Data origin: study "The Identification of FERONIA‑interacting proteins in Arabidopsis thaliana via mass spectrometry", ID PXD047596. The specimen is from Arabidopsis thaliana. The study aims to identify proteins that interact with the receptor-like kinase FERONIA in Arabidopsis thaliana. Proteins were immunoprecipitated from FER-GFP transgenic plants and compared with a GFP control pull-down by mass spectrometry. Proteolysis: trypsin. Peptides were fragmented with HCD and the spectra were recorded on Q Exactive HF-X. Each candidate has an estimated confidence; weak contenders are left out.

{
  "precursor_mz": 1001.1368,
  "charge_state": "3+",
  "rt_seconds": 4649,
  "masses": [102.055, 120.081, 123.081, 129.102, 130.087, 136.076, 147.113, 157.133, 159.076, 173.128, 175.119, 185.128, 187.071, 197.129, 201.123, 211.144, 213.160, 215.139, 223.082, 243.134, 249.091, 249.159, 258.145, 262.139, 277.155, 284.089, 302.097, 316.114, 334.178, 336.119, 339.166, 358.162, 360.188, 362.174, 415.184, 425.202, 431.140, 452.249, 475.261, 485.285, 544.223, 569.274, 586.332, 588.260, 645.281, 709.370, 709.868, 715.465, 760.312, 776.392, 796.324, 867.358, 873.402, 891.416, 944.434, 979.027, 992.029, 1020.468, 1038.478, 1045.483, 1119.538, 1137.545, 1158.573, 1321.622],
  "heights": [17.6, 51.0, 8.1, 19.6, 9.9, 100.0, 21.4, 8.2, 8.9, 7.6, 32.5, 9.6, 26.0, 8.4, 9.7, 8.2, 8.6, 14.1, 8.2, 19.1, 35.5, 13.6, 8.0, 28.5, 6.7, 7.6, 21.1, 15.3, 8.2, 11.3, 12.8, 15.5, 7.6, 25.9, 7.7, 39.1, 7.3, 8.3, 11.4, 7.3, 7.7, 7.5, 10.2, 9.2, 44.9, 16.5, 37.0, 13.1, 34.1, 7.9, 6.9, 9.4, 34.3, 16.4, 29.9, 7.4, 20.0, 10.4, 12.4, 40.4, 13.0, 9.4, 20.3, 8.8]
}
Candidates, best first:
1. M[Oxidation]TLLGTEEFVLEDGEYLTAIDGYYDK - 0.99
Formula: C135H201N27O48S
Monoisotopic mass: 3000.3838 Da
Error: +1.6 ppm
Matched intensity: 75%
Bonds covered: 17 of 25
Precursor neutral mass: 3000.389 Da
Assigned peaks: 102.06: immonium E | 120.08: immonium F | 129.10: y1-H2O | 130.09: y1-NH3 | 136.08: immonium Y | 147.11: y1 | 157.13: internal-AI-CO | 159.08: internal-GT | 185.13: internal-AI | 187.07: internal-GE | 197.13: internal-TL-H2O | 213.16: internal-VL | 215.14: internal-TL | 243.13: internal-LE | 249.09: b2 | 249.16: internal-YL-CO | 262.14: y2 | 277.16: internal-YL | 284.09: internal-EDG-H2O | 302.10: internal-EDG | 334.18: a3 | 336.12: internal-DGY | 358.16: internal-LED | 362.17: b3 | 415.18: internal-LEDG | 425.20: y3 | 431.14: internal-EDGE | 475.26: b4 | 588.26: y4 | 645.28: y5 | 760.31: y6 | 873.40: y7 | 891.42: b8 | 944.43: y8 | 1020.47: b9-H2O | 1038.48: b9 | 1045.48: y9 | 1119.54: b10-H2O | 1137.55: b10 | 1158.57: y10 | 1321.62: y11